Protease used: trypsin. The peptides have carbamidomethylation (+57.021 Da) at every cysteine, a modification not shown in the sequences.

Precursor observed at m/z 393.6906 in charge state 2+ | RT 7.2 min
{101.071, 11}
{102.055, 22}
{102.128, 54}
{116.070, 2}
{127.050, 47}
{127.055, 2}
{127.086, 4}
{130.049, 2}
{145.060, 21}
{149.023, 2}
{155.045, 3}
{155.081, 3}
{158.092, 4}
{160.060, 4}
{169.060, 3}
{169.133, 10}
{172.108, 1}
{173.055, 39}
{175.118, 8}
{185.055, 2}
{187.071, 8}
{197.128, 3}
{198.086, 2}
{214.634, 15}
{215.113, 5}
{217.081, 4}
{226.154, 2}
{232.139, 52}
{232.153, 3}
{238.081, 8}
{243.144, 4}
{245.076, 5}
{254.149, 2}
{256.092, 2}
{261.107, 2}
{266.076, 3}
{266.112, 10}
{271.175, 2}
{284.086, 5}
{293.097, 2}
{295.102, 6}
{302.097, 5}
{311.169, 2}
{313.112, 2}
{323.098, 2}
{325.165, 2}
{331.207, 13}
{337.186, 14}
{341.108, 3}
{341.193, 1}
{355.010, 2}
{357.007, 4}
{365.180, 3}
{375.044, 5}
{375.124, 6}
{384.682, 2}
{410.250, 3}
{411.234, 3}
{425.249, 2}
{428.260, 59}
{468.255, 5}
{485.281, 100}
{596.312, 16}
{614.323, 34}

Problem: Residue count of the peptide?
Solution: Residues: 8.

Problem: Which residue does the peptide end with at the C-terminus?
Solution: R, that is, arginine.

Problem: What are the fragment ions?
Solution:
175.118	y1
232.139	y2
331.207	y3
428.260	y4
214.634	y4(2+)
485.281	y5
243.144	y5(2+)
614.323	y6
365.180	y7(2+)
173.055	b2
302.097	b3
158.092	y1-17
215.113	y2-17
410.250	y4-18
411.234	y4-17
468.255	y5-17
155.045	b2-18
284.086	b3-18
341.108	b4-18
145.060	a2
384.682	parent-18(2+)
127.086	GP-28 internal
155.081	GP internal
169.133	PV-28 internal
187.071	Q[Deamidated]G internal
197.128	PV internal
217.081	DQ[Deamidated]-28 internal
245.076	DQ[Deamidated] internal
254.149	GPV internal
311.169	GPVG internal

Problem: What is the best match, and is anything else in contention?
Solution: GDQ[Deamidated]GPVGR (prob. 0.99)

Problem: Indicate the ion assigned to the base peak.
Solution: The ion y5 accounts for m/z 485.281: the last 5 residues (GPVGR), charge 1+.

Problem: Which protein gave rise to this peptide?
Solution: Collagen alpha-2(I) chain (COL1A2, P08123), residues 823 to 830.

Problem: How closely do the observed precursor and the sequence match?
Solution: Computed m/z 393.6907, giving -0.2 ppm error.